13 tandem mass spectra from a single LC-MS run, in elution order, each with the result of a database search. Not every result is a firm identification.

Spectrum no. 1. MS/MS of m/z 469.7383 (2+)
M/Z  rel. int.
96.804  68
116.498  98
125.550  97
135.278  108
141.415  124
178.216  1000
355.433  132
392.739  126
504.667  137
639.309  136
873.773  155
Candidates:
* GK[GG]SGFNSK 60%
* other 40%
Fragment annotation: y6 (639.309)

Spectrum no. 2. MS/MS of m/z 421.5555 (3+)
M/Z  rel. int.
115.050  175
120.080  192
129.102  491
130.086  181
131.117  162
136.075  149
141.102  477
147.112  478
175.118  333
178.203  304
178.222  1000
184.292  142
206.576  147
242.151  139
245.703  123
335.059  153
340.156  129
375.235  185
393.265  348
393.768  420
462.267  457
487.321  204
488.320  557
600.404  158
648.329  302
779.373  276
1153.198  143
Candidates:
* LQK[GG]MGESSLR 95%
Fragment annotation: y1 (175.118), y3 (375.235), y4 (462.267), y6 (648.329), y7 (779.373), b2 (242.151)

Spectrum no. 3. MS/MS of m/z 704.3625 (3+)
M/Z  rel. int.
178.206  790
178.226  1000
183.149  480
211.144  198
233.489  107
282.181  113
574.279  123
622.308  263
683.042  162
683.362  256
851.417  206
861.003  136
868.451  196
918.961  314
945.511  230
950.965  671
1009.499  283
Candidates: no confident match

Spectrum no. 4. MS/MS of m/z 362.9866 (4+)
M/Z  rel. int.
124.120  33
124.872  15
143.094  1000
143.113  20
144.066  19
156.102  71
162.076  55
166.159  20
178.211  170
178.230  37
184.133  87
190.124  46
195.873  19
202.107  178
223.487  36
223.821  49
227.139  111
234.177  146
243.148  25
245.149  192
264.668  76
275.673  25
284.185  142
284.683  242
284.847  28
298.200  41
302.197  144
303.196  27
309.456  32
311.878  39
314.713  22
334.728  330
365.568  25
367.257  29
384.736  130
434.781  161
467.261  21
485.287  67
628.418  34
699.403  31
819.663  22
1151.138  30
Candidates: no confident match

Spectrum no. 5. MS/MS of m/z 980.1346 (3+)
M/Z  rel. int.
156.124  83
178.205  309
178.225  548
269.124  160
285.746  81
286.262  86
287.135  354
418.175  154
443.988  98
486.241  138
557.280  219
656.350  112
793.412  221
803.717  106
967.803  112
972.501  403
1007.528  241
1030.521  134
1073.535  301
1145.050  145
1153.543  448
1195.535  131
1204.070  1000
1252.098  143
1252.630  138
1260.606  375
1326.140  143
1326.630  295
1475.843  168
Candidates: no reliable match

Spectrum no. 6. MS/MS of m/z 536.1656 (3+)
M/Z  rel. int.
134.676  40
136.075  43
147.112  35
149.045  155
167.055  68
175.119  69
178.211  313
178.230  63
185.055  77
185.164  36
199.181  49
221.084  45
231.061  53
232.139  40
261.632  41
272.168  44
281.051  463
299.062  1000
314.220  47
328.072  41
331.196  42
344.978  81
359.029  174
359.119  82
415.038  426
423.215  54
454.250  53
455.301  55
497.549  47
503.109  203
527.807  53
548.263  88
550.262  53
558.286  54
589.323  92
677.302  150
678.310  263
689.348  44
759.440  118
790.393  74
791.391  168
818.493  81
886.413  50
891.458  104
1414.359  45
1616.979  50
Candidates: none found

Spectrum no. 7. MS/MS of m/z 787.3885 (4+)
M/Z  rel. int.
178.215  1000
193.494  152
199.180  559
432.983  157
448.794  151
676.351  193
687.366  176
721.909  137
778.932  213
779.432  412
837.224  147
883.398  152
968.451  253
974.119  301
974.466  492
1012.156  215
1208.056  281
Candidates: no reliable match

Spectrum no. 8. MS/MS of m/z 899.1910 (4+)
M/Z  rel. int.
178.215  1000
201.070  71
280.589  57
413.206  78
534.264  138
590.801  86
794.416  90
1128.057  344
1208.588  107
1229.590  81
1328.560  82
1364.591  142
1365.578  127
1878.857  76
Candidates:
* RPTFEGHIEIC[Carbamidomethyl]PPGMSHSAC[Carbamidomethyl]SVNK[GG]SVLEAIR 60%
* other 40%
Fragment annotation: b7²⁺ (413.206), b9²⁺ (534.264), b10²⁺ (590.801)

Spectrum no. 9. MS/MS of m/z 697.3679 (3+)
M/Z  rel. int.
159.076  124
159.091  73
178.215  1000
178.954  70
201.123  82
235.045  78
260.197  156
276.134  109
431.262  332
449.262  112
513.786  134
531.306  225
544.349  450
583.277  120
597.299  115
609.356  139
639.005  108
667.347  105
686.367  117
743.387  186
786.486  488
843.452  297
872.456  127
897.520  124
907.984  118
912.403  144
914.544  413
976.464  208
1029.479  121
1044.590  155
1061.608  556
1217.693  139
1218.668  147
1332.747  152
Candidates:
* FQAVLDELK[GG]QKEDREK 25%
* FQAVLDELKQK[GG]EDREK 20%
* other 55%
Fragment annotation (best match): y13²⁺ (872.456), b2 (276.134), b14²⁺ (907.984)

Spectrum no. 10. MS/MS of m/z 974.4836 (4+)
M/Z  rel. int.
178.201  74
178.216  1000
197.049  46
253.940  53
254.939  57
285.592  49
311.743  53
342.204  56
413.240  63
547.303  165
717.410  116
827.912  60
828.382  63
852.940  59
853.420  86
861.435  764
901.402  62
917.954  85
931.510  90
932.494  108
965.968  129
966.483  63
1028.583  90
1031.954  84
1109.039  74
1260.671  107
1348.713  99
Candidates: unidentified

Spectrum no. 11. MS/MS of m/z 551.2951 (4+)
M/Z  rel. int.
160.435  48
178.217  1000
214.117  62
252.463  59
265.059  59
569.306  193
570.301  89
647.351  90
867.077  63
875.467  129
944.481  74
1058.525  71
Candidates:
* GLDIPHVDVVVNFDIPTHSK 60%
* other 40%
Fragment annotation: y5 (569.306), y8 (944.481), y9 (1058.525), y10-H2O²⁺ (570.301), internal-PHVDVV (647.351)

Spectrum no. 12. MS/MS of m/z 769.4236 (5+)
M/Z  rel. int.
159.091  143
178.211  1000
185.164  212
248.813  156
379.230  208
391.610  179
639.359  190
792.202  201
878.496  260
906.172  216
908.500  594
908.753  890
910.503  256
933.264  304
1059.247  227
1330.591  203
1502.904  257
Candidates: not identified

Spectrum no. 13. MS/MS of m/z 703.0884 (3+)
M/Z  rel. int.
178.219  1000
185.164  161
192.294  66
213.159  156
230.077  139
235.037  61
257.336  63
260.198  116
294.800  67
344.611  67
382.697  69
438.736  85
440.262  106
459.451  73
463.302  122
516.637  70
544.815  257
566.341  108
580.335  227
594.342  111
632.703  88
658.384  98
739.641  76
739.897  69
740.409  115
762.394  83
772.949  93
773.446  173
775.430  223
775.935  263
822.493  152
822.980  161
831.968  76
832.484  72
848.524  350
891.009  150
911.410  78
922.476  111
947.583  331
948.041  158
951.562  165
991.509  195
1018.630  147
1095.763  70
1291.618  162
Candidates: none found

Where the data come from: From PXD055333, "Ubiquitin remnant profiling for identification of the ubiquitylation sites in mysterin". Biological source: Homo sapiens. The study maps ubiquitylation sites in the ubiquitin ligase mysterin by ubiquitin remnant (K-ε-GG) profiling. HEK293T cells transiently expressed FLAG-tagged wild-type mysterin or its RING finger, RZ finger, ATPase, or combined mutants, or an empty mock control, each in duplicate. HEK293T lysates trypsin-digested; K-ε-GG ubiquitin remnant peptides enriched (PTMScan kit); EASY-nLC 1200 C18 120-min gradient; Orbitrap Fusion Lumos DDA, HCD 30%. Sample details: strain: HEK293T; material: cells; genotype: mysterin RING finger mutant (H4014N) overexpression; extract: K-ε-GG ubiquitin remnant peptide enrichment. Protease used: trypsin. Instrument used: Orbitrap Fusion Lumos. Fragmentation used: HCD.